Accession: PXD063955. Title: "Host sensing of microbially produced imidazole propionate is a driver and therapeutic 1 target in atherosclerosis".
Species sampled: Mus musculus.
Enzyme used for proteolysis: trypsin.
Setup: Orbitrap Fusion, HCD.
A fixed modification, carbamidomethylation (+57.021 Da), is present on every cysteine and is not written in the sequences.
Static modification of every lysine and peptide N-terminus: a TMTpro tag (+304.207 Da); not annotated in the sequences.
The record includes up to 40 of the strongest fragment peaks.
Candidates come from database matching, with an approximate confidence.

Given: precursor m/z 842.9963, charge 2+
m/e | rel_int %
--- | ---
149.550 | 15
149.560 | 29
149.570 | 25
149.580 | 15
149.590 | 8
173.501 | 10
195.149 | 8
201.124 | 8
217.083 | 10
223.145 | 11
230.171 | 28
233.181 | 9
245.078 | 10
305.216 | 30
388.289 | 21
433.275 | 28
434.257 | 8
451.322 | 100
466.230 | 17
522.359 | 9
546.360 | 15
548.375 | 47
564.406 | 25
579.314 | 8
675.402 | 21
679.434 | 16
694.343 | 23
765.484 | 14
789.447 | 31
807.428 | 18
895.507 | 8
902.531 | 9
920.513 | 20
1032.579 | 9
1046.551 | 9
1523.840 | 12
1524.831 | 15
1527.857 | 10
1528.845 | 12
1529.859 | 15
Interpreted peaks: y1 451.32, y2 522.36, y5 765.48, b1 434.26, b3 694.34, b4 807.43, b5 920.51, b7-H2O 1046.55, whole tag 305.22
Possible sequences:
- EMELLGSVAK - very high, 99%
PTMs: only the fixed ones
Theoretical neutral mass: 1683.9726 Da
Precursor error: +3.2 ppm
Bond coverage: 6 of 9
From protein: Protein diaphanous homolog 3 (Diaph3, Q9Z207)
Residues: 1145-1154
Order not fixed by the main ion series: M2-E3, G6-V8
Probable second peptide in the scan: QLENLEQQKYDDEDISEDIK (4+, m/z 841.95): b2 546.36, y2 564.41, b3 675.40, y3 679.43, b4 789.45, y5 895.51, b5 902.53